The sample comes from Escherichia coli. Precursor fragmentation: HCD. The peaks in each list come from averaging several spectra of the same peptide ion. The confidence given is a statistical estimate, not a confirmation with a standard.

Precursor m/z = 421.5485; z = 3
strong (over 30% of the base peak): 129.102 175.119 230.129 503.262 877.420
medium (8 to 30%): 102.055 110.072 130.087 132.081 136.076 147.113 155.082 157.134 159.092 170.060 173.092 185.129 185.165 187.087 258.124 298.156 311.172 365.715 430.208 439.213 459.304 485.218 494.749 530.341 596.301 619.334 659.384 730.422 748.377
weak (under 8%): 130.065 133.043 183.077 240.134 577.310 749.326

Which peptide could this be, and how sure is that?
AWKEEC[Carbamidomethyl]GVRK
ID confidence: confident
Close rivals: none in contention

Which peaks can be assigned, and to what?
102.055 (E immonium); 129.102 (y(1)-H2O); 130.087 (y(1)-NH3); 133.043 (C(cam) immonium); 147.113 (y(1)); 159.092 (W immonium); 230.129 (a(2)); 258.124 (b(2)); 430.208 (y(7)-H2O^2+); 439.213 (y(7)^2+); 459.304 (y(4)); 494.749 (y(8)-NH3^2+); 503.262 (y(8)^2+); 596.301 (y(9)^2+); 619.334 (y(5)); 748.377 (y(6)); 877.420 (y(7))

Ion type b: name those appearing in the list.
b2.